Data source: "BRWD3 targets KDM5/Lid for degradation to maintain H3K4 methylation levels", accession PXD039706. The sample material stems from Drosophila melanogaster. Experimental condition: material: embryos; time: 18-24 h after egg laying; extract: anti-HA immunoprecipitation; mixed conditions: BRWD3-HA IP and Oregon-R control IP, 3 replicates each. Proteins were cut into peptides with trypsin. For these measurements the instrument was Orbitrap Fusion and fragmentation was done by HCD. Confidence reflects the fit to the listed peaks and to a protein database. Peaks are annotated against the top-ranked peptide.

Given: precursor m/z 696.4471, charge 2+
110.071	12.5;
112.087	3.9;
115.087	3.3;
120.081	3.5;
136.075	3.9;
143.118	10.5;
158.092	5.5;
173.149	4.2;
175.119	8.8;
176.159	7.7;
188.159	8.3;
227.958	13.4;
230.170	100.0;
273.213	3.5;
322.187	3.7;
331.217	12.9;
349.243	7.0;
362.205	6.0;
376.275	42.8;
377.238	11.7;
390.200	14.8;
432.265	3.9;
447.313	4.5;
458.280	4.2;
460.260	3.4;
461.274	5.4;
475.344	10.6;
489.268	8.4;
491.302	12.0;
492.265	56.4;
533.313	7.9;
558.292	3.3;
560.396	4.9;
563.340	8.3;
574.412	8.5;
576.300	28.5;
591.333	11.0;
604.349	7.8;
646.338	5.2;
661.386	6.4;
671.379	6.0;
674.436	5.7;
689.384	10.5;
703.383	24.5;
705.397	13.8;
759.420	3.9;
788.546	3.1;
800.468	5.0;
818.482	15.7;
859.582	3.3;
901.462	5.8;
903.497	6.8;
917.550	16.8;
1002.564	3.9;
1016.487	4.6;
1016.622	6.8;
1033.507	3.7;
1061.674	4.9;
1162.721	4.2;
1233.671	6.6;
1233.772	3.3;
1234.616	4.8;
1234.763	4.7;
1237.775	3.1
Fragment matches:
376.275	y1 +K[+229.1629]
475.344	y2 +V
574.412	y3 +V
788.546	y5 +TL
859.582	y6 +A
1061.674	y8 +TT
331.217	b1 +[+229.1629]-T
432.265	b2 +T
533.313	b3 +T
604.349	b4 +A
705.397	b5 +T
818.482	b6 +L
917.550	b7 +V
1016.622	b8 +V
800.468	b6-H2O
230.170	intact tag
Best candidate: [+229.1629]-TTTATLVVK[+229.1629]
Chance of being right: 0.99
Modified residues: a TMT 6/10/11-plex tag on the N-terminus and a TMT 6/10/11-plex tag on K9
Calculated mass: 1390.8801 Da
Error: -0.3 ppm
Stretches of unproven order: none